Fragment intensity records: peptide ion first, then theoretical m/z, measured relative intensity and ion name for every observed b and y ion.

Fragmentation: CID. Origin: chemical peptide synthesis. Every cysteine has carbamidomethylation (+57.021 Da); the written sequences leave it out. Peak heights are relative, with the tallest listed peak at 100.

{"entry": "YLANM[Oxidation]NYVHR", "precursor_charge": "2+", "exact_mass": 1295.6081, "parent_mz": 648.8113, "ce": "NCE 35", "peakList": [[510.738, 100, "y8 2+"], [1020.468, 36, "y8"], [312.178, 28, "y2"], [411.246, 24, "y3"], [567.280, 23, "y9 2+"], [949.431, 23, "y7"], [574.310, 22, "y4"], [475.219, 22, "y7 2+"], [688.353, 22, "y5"], [1122.504, 18, "b9"], [277.155, 17, "b2"], [609.270, 16, "b5"], [835.388, 13, "y6"], [886.376, 6, "b7"], [348.192, 5, "b3"], [985.445, 5, "b8"], [418.198, 4, "y6 2+"], [462.235, 3, "b4"], [723.313, 3, "b6"], [561.755, 1, "b9 2+"], [1133.552, 1, "y9"]]}

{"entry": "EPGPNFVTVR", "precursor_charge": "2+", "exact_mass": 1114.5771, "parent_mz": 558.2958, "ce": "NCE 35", "peakList": [[375.235, 100, "y3"], [445.248, 94, "y8 2+"], [474.303, 59, "y4"], [621.372, 37, "y5"], [274.187, 17, "y2"], [175.119, 16, "y1"], [416.737, 12, "y7 2+"], [889.489, 8, "y8"], [735.415, 4, "y6"], [493.775, 2, "y9 2+"], [832.468, 1, "y7"], [368.211, 1, "y6 2+"], [941.473, 1, "b9"], [227.103, 1, "b2"], [842.404, 1, "b8"], [741.357, 1, "b7"], [495.220, 1, "b5"], [642.288, 1, "b6"], [284.124, 1, "b3"], [381.177, 1, "b4"], [986.542, 1, "y9"]]}

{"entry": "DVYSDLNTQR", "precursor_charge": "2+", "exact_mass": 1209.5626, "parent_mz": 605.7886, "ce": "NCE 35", "peakList": [[498.741, 100, "y8 2+"], [833.411, 31, "y7"], [996.474, 24, "y8"], [518.268, 21, "y4"], [746.379, 15, "y6"], [693.309, 14, "b6"], [404.225, 13, "y3"], [631.352, 11, "y5"], [378.166, 11, "b3"], [215.103, 9, "b2"], [465.198, 7, "b4"], [580.225, 7, "b5"], [807.352, 6, "b7"], [303.178, 5, "y2"], [908.400, 4, "b8"], [1036.458, 3, "b9"], [548.275, 1, "y9 2+"], [175.119, 1, "y1"], [417.209, 1, "y7 2+"], [373.693, 1, "y6 2+"]]}

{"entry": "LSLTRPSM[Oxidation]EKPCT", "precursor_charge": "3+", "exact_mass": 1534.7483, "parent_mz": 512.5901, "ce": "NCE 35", "peakList": [[668.323, 100, "y11 2+"], [668.409, 100, "b6"], [711.839, 37, "y12 2+"], [611.781, 19, "y10 2+"], [201.123, 6, "b2"], [561.258, 6, "y9 2+"], [483.207, 1, "y8 2+"], [708.852, 1, "b12 2+"], [415.255, 1, "b4"], [571.356, 1, "b5"], [377.149, 1, "y3"], [965.407, 1, "y8"], [634.286, 1, "y5"], [314.207, 1, "b3"], [451.742, 1, "b8 2+"], [286.182, 1, "b5 2+"], [391.165, 1, "y6 2+"], [580.311, 1, "b10 2+"], [505.244, 1, "y4"], [378.224, 1, "b7 2+"], [868.354, 1, "y7"], [434.681, 1, "y7 2+"], [755.441, 1, "b7"], [781.322, 1, "y6"], [280.096, 1, "y2"]]}

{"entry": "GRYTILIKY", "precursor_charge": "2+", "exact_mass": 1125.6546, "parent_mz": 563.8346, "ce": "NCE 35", "peakList": [[535.324, 100, "y8 2+"], [817.493, 96, "b7"], [945.588, 70, "b8"], [182.081, 59, "y1"], [536.344, 53, "y4"], [310.176, 32, "y2"], [704.409, 27, "b6"], [423.260, 17, "y3"], [409.250, 12, "b7 2+"], [591.325, 7, "b5"], [296.166, 5, "b5 2+"], [649.428, 5, "y5"], [457.273, 4, "y7 2+"], [214.130, 4, "b2"], [478.241, 3, "b4"], [750.476, 3, "y6"], [377.193, 2, "b3"], [913.539, 1, "y7"], [325.218, 1, "y5 2+"]]}

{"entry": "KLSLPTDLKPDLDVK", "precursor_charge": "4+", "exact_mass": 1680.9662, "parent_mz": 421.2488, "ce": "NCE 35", "peakList": [[474.292, 100, "y4"], [246.181, 24, "y2"], [512.628, 5, "b14 3+"], [442.302, 2, "b4"], [464.279, 2, "y8 2+"], [521.793, 1, "y9 2+"], [147.113, 1, "y1"], [403.568, 1, "b11 3+"], [414.231, 1, "y11 3+"], [361.208, 1, "y3"], [686.372, 1, "y6"], [572.316, 1, "y10 2+"], [329.218, 1, "b3"], [441.262, 1, "b12 3+"], [242.186, 1, "b2"], [320.705, 1, "b6 2+"], [343.690, 1, "y6 2+"], [589.319, 1, "y5"], [479.605, 1, "b13 3+"], [498.808, 1, "b9 2+"], [365.225, 1, "b10 3+"], [270.181, 1, "b5 2+"], [547.334, 1, "b10 2+"], [518.631, 1, "y14 3+"], [620.843, 1, "y11 2+"], [539.355, 1, "b5"], [165.113, 1, "b3 2+"], [348.197, 1, "y9 3+"], [378.219, 1, "b7 2+"], [434.761, 1, "b8 2+"], [295.163, 1, "y5 2+"], [640.403, 1, "b6"], [181.108, 1, "y3 2+"], [237.650, 1, "y4 2+"], [661.390, 1, "b12 2+"], [1093.662, 1, "b10"], [814.467, 1, "y7"], [221.655, 1, "b4 2+"], [927.551, 1, "y8"], [1042.578, 1, "y9"], [755.430, 1, "b7"], [604.848, 1, "b11 2+"], [272.160, 1, "y7 3+"], [868.514, 1, "b8"], [677.385, 1, "y12 2+"], [777.443, 1, "y14 2+"], [768.438, 1, "b14 2+"]]}

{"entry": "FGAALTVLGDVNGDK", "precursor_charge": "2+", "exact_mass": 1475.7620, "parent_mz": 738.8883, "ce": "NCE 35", "peakList": [[704.321, 100, "y7"], [817.405, 78, "y8"], [1017.521, 58, "y10"], [916.473, 34, "y9"], [773.456, 19, "b8"], [647.299, 18, "y6"], [660.372, 16, "b7"], [1130.605, 15, "y11"], [460.255, 12, "b5"], [433.204, 8, "y4"], [532.273, 6, "y5"], [561.303, 5, "b6"], [347.171, 5, "b4"], [830.477, 5, "b9"], [319.161, 5, "y3"], [1201.642, 4, "y12"], [1044.572, 4, "b11"], [945.504, 4, "b10"], [276.134, 4, "b3"], [1158.615, 3, "b12"], [1330.664, 3, "b14"], [1215.637, 1, "b13"], [665.354, 1, "y14 2+"], [1272.679, 1, "y13"], [262.140, 1, "y2"], [601.325, 1, "y12 2+"], [565.806, 1, "y11 2+"], [1329.701, 1, "y14"], [509.264, 1, "y10 2+"], [409.206, 1, "y8 2+"]]}

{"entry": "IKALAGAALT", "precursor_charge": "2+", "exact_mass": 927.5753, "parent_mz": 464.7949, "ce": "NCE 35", "peakList": [[809.524, 100, "b9"], [696.440, 73, "b8"], [405.266, 39, "b9 2+"], [497.345, 35, "b5"], [625.403, 35, "b7"], [687.404, 35, "y8"], [503.282, 25, "y6"], [426.307, 24, "b4"], [242.186, 20, "b2"], [432.245, 17, "y5"], [313.205, 17, "b7 2+"], [313.223, 17, "b3"], [233.150, 13, "y2"], [348.724, 12, "b8 2+"], [554.366, 7, "b6"], [304.187, 7, "y3"], [815.499, 4, "y9"], [375.224, 3, "y4"], [616.366, 3, "y7"], [408.253, 1, "y9 2+"], [249.176, 1, "b5 2+"]]}